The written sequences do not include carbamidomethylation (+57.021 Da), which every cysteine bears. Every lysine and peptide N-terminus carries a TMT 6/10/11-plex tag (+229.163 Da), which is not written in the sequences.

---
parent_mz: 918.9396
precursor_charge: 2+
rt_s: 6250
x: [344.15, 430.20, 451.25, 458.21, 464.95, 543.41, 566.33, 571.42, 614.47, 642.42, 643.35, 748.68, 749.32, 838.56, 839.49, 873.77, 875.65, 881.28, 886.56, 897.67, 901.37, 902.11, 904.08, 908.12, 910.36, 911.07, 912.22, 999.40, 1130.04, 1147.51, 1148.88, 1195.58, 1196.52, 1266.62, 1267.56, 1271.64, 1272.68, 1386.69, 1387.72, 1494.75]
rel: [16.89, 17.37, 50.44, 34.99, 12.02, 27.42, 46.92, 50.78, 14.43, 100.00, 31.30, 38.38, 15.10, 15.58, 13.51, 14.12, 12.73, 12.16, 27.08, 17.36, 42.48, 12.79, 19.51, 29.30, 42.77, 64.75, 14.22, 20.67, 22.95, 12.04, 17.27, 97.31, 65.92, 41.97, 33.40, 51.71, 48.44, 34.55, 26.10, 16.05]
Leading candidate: NNLAPVSACDDFER
Confidence in the match: very strong
Other contenders: none in contention
Monoisotopic mass: 1835.8675 Da | Explained intensity: 68% | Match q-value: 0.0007 | From protein: Arrestin domain-containing protein 3 (ARRDC3, Q96B67)
Assigned peaks:
* 344.15 = b1
* 430.20 = a2
* 451.25 = y3
* 458.21 = b2
* 543.41 = a3
* 566.33 = y4
* 571.42 = b3
* 614.47 = a4
* 642.42 = b4
* 643.35 = b4 iso1
* 838.56 = b6
* 910.36 = parent-H2O²⁺
* 999.40 = y8
* 1195.58 = y10
* 1196.52 = y10 iso1
* 1266.62 = y11
* 1267.56 = y11 iso1
* 1271.64 = b10
* 1272.68 = b10 iso1
* 1386.69 = b11
* 1387.72 = b11 iso1

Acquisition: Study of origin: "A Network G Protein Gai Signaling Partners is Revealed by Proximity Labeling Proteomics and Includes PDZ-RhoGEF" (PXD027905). The analysed material came from Homo sapiens. Digestion: trypsin. Fragmentation was carried out by CID, with Orbitrap Fusion as the instrument. Fragment m/z values are accurate only to about 0.5.